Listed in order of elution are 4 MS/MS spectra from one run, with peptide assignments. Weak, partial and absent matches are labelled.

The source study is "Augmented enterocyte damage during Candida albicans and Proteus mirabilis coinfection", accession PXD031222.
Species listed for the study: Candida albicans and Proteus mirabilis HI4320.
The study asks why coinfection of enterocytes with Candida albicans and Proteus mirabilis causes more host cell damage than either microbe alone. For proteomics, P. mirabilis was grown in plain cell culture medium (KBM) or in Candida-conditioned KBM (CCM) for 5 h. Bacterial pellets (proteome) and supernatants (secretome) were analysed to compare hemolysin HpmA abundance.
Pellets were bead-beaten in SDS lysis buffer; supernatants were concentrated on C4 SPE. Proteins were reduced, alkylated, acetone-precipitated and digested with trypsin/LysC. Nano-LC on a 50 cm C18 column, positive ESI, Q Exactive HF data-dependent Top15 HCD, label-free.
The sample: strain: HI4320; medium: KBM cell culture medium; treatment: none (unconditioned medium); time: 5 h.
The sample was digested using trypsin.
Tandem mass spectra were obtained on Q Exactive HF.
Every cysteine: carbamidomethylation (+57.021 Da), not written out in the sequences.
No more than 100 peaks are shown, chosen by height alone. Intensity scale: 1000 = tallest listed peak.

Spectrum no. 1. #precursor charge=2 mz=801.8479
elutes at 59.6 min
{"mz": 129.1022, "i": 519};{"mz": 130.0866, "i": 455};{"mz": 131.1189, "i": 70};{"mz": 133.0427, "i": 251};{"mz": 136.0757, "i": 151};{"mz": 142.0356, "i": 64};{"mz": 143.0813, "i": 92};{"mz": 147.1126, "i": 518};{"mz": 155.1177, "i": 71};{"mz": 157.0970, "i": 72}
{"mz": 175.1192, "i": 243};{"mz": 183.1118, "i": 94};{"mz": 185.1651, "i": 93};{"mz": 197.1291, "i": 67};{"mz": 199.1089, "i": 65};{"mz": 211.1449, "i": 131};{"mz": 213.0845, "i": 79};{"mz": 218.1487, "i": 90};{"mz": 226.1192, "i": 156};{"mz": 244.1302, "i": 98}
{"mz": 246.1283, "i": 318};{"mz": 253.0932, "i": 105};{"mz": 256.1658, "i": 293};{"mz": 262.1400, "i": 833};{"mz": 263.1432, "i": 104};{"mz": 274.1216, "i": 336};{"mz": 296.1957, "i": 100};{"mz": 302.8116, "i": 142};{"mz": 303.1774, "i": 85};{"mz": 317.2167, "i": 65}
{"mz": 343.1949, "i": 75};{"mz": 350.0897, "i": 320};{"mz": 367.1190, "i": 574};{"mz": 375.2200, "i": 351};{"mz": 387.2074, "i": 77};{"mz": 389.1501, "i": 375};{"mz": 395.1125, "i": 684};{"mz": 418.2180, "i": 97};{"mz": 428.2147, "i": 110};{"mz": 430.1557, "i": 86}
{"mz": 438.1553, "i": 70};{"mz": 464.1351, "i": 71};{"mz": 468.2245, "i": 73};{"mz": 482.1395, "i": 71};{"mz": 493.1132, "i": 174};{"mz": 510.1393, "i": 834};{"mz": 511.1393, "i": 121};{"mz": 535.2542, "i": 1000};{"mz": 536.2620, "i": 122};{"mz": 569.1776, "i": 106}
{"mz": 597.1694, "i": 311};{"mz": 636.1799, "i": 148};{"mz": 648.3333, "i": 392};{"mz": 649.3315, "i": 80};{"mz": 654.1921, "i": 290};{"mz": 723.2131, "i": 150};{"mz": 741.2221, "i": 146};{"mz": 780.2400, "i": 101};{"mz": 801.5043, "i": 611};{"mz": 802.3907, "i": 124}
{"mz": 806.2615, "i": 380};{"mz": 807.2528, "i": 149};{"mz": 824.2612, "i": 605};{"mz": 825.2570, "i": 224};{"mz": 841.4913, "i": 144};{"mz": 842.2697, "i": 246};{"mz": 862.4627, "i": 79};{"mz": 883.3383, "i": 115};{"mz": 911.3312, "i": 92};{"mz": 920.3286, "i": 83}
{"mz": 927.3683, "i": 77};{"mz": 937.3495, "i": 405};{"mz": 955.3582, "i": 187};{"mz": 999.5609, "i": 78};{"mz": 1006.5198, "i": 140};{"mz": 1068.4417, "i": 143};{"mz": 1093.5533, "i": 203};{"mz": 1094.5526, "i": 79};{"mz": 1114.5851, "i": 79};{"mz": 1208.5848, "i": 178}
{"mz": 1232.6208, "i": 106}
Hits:
1. CN[Ammonia-loss]HDSGSTIICLDK, probability 75%
2. something unlisted, probability 25%
Identified fragments: y1-H2O at 129.1022, y1-NH3 at 130.0866, a1 at 133.0427, y1 at 147.1126, y2-H2O at 244.1302, internal IC-CO at 246.1283, internal HD at 253.0932, y2 at 262.1400, y2 M+1 at 263.1432, internal IC at 274.1216, a3 at 367.1190, y3 at 375.2200, internal IIC at 387.2074, internal CLD at 389.1501, b3 at 395.1125, b4-NH3 at 493.1132, b4 at 510.1393, b4 M+1 at 511.1393, y4 at 535.2542, y4 M+1 at 536.2620, a5 at 569.1776, b5 at 597.1694, b6-H2O at 636.1799, y5 at 648.3333, y5 M+1 at 649.3315, b6 at 654.1921, b7-H2O at 723.2131, b7 at 741.2221, b8-H2O at 824.2612, b8-H2O M+1 at 825.2570, b8 at 842.2697, y7 at 862.4627, b9-H2O at 937.3495, b9 at 955.3582, y9 at 1006.5198, b10 at 1068.4417, y10 at 1093.5533, y10 M+1 at 1094.5526, y11 at 1208.5848

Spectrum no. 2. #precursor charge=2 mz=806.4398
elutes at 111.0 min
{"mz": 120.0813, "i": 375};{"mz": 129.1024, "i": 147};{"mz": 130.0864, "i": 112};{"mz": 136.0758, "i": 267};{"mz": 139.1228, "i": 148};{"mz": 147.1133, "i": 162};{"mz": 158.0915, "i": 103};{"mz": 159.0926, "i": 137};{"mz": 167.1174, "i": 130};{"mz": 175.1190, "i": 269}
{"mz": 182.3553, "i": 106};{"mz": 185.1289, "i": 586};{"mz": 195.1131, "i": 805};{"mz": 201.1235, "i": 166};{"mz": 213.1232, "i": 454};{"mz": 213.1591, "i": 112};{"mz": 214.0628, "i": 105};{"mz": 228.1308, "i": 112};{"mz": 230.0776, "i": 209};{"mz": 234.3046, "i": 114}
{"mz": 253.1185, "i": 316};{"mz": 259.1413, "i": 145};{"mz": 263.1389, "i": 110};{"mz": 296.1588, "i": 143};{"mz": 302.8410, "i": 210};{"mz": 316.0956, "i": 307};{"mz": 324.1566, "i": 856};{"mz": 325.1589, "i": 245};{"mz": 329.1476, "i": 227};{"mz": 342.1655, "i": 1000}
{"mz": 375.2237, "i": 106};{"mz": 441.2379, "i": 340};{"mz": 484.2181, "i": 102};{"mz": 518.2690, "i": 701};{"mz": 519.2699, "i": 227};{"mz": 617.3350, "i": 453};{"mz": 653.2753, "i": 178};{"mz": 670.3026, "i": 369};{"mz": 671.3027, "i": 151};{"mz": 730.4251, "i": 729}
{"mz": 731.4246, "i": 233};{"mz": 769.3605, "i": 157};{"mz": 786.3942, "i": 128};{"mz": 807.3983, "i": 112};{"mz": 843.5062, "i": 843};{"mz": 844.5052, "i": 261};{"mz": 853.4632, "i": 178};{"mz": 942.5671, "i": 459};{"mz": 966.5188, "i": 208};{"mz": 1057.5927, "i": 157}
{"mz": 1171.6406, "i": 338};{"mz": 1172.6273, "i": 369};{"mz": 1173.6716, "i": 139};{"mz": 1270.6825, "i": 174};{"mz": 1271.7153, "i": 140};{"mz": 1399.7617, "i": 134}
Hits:
1. [Delta:H(2)C(2)]-VSEVNDVILVGGQTR, probability 85%
2. something unlisted, probability 15%
Mass error: +1.4 ppm; Bonds covered: 10 of 14; Species: Proteus mirabilis
Identified fragments: y1-NH3 at 158.0915, y1 at 175.1190, a2 at 185.1289, b2-H2O at 195.1131, b2 at 213.1232, internal VI at 213.1591, internal ND at 230.0776, y2-NH3 at 259.1413, b3-H2O at 324.1566, b3-H2O M+1 at 325.1589, internal VND at 329.1476, b3 at 342.1655, b4 at 441.2379, y5 at 518.2690, y5 M+1 at 519.2699, y6 at 617.3350, b6-NH3 at 653.2753, b6 at 670.3026, b6 M+1 at 671.3027, y7 at 730.4251, y7 M+1 at 731.4246, b7 at 769.3605, y8 at 843.5062, y8 M+1 at 844.5052, y9 at 942.5671, y10 at 1057.5927, y11 at 1171.6406, y13 at 1399.7617

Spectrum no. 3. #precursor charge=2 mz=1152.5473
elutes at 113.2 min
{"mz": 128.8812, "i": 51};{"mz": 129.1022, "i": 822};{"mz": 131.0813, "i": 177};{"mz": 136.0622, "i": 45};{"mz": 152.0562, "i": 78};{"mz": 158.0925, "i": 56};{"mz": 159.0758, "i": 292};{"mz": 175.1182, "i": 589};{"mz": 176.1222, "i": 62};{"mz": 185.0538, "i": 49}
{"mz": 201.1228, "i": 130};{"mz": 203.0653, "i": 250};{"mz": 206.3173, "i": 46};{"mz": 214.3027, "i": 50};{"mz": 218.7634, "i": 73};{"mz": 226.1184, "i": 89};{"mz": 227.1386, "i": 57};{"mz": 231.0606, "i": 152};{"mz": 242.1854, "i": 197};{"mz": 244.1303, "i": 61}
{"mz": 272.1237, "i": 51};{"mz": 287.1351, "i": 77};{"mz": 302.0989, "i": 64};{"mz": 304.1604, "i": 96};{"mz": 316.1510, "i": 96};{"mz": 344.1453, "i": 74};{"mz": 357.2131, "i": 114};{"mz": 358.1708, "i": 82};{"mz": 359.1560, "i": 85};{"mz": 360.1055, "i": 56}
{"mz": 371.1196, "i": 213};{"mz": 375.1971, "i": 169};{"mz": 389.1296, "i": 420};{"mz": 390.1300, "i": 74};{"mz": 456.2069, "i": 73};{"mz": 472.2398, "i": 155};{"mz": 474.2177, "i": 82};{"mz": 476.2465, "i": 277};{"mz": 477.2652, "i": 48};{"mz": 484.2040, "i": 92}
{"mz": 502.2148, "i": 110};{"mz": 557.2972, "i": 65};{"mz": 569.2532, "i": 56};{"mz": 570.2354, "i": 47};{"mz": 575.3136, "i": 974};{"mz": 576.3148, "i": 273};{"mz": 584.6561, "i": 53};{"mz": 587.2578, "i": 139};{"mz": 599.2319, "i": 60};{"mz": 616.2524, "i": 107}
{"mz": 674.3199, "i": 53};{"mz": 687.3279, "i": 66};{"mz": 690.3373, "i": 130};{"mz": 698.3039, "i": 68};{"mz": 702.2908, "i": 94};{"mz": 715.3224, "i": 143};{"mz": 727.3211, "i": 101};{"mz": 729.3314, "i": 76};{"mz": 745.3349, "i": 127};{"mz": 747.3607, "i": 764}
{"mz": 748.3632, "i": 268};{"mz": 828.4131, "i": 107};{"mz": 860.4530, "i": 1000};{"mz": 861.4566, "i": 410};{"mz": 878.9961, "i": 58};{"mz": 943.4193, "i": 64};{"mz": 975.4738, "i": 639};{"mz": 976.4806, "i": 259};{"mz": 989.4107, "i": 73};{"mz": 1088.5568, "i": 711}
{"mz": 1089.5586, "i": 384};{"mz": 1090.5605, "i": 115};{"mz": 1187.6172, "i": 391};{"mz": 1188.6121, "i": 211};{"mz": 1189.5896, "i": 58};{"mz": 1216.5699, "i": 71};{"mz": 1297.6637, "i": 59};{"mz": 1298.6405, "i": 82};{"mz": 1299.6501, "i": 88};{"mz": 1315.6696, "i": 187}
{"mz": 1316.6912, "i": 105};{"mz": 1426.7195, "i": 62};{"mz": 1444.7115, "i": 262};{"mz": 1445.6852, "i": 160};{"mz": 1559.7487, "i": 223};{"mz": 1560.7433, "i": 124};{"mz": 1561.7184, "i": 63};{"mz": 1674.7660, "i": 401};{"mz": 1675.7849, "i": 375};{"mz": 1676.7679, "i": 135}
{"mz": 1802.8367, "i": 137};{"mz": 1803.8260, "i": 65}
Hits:
1. SAN[Deamidated]DIKDDEQVLDIGDVTAER, probability 98%
Mass error: +1.5 ppm; Bonds covered: 18 of 20; Species: Proteus mirabilis
Identified fragments: a2 at 131.0813, y1-NH3 at 158.0925, b2 at 159.0758, y1 at 175.1182, y1 M+1 at 176.1222, internal VT at 201.1228, internal N[Deamidated]D-CO at 203.0653, internal N[Deamidated]D at 231.0606, internal IK at 242.1854, internal KD at 244.1303, internal GDV at 272.1237, y2-NH3 at 287.1351, internal AN[Deamidated]D at 302.0989, y2 at 304.1604, internal DVT at 316.1510, internal N[Deamidated]DI at 344.1453, internal DIK at 357.2131, y3-NH3 at 358.1708, internal KDD at 359.1560, internal DDE at 360.1055, b4-H2O at 371.1196, y3 at 375.1971, b4 at 389.1296, b4 M+1 at 390.1300, internal N[Deamidated]DIK at 472.2398, a5 at 474.2177, y4 at 476.2465, b5-H2O at 484.2040, b5 at 502.2148, y5-H2O at 557.2972, y5 at 575.3136, y5 M+1 at 576.3148, y6 at 690.3373, b7-H2O at 727.3211, b7 at 745.3349, y7 at 747.3607, y7 M+1 at 748.3632, y8 at 860.4530, y8 M+1 at 861.4566, y9 at 975.4738, y9 M+1 at 976.4806, b9 at 989.4107, y10 at 1088.5568, y10 M+1 at 1089.5586, y10 M+2 at 1090.5605, y11 at 1187.6172, y11 M+1 at 1188.6121, y12-H2O at 1297.6637, y12-NH3 at 1298.6405, y12-NH3 M+1 at 1299.6501, y12 at 1315.6696, y13-H2O at 1426.7195, y13 at 1444.7115, y14 at 1559.7487, y14 M+1 at 1560.7433, y15 at 1674.7660

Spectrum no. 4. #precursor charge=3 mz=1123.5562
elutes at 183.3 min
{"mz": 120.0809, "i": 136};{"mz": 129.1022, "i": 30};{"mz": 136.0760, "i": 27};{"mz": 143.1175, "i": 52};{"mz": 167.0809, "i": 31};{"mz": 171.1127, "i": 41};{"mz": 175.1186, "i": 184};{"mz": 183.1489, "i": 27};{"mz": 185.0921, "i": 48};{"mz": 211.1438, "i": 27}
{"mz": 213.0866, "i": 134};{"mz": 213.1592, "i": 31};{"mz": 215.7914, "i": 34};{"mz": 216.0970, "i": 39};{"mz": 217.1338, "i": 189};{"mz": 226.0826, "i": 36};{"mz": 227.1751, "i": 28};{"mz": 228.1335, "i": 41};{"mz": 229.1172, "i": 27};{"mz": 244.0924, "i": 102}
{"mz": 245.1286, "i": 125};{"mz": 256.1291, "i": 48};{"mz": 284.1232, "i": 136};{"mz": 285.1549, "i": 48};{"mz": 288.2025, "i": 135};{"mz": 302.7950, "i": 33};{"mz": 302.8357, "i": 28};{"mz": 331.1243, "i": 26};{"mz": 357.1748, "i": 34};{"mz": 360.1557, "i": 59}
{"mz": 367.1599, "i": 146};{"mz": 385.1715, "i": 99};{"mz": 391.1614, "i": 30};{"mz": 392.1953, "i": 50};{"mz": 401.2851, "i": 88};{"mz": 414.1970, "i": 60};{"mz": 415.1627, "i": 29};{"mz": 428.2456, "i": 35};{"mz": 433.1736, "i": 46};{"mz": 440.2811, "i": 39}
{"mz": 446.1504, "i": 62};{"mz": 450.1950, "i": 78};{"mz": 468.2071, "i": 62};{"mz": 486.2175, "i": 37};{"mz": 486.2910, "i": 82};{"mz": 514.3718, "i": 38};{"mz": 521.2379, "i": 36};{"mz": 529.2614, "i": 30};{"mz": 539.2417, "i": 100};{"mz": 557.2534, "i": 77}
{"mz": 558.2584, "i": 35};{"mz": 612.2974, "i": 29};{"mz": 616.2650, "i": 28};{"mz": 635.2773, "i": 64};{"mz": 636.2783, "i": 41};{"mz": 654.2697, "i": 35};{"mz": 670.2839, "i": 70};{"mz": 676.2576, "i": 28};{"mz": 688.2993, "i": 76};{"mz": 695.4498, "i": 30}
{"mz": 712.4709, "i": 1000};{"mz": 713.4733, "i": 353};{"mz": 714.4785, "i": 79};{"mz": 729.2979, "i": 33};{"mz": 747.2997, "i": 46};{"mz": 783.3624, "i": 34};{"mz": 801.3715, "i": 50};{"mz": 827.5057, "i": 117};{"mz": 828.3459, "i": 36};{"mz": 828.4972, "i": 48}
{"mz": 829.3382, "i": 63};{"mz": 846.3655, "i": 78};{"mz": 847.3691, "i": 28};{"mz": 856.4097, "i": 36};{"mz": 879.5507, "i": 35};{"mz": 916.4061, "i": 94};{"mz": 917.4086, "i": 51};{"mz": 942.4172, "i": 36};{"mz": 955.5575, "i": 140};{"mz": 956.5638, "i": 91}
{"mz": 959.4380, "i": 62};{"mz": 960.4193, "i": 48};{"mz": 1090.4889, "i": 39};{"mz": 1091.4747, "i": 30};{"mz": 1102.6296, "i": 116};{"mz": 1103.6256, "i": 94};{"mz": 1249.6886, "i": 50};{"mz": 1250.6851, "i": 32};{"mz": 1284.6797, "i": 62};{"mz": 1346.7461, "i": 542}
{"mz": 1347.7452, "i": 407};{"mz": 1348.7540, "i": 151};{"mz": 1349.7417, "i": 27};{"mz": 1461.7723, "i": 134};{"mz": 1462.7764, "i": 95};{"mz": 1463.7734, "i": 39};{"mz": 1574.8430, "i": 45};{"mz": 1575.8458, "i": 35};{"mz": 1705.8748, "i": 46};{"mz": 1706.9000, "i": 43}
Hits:
1. GINESDMVLMPDATTAM[Oxidation]LDPFFQDPTLIIR at M+1, probability 80%
2. GINESDMVLM[Oxidation]PDATTAMLDPFFQDPTLIIR at M+1, probability 10%
3. something unlisted, probability 10%
Species: Proteus mirabilis
Identified fragments for the first candidate: imm. F at 120.0809, a2 at 143.1175, b2 at 171.1127, y1 at 175.1186, internal PD-CO at 185.0921, internal PD at 213.0866, internal VL at 213.1592, internal NE-CO at 216.0970, internal PF-CO at 217.1338, internal NE-H2O at 226.0826, internal LI at 227.1751, internal IN at 228.1335, internal LD at 229.1172, internal NE at 244.0924, internal PF at 245.1286, internal PDA at 284.1232, b3 at 285.1549, y2 at 288.2025, internal NES at 331.1243, internal INE at 357.1748, internal DPF at 360.1557, internal PDAT at 385.1715, internal FQD at 391.1614, internal PFF at 392.1953, y3 at 401.2851, b4 at 414.1970, internal MPDA at 415.1627, internal SDMV at 433.1736, internal NESD at 446.1504, internal PDATT at 486.2175, y4 at 514.3718, internal PDATTA at 557.2534, internal PDATTA M+1 at 558.2584, b6 at 616.2650, internal PFFQD at 635.2773, internal PFFQD M+1 at 636.2783, y6-NH3 at 695.4498, y6 at 712.4709, y6 M+1 at 713.4733, y6 M+2 at 714.4785, b7 at 747.2997, y7 at 827.5057, b8-H2O at 828.3459, b8-NH3 at 829.3382, b8 at 846.3655, b8 M+1 at 847.3691, b9-NH3 at 942.4172, y8 at 955.5575, y8 M+1 at 956.5638, b9 at 959.4380, b10 at 1090.4889, y9 at 1102.6296, y9 M+1 at 1103.6256, y10 at 1249.6886, y10 M+1 at 1250.6851, y11 at 1346.7461, y11 M+1 at 1347.7452, y11 M+2 at 1348.7540, y12 at 1461.7723, y12 M+1 at 1462.7764, y12 M+2 at 1463.7734, y13 at 1574.8430, y13 M+1 at 1575.8458